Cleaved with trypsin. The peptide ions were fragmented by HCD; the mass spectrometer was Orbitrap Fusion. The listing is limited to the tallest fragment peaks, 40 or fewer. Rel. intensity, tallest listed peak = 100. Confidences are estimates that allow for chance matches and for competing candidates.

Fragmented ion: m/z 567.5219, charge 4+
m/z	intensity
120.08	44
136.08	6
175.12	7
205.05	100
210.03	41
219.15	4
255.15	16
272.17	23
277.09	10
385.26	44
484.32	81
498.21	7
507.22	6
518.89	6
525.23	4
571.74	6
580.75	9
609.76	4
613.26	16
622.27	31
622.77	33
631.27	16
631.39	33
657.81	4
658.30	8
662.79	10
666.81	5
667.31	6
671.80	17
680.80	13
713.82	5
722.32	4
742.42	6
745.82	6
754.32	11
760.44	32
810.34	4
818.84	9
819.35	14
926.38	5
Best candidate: ESGEKEEHSFTVM[+15.9949]EFVLPR
Confidence: very strong
Mods: oxidation on M13; Monoisotopic mass: 2266.0576 Da; Precursor error: +0.4 ppm; Explained intensity: 66%; Cleavages seen: 11 of 18; Precursor neutral mass: 2266.058 Da
Fragment annotation:
484.32 → y4
385.26 → y3
120.08 → imm. F
622.77 → b11-H2O 2+ 13C
631.39 → y5
760.44 → y6
622.27 → b11-H2O 2+
272.17 → y2
671.80 → b12-H2O 2+
631.27 → b11 2+
255.15 → y2-NH3
680.80 → b12 2+
754.32 → b13 2+
277.09 → internal M[+15.9949]E
818.84 → b14 2+
580.75 → b10 2+
175.12 → y1
498.21 → b9-H2O 2+
742.42 → y6-H2O
507.22 → b9 2+
745.82 → b13-NH3 2+
571.74 → b10-H2O 2+
926.38 → b8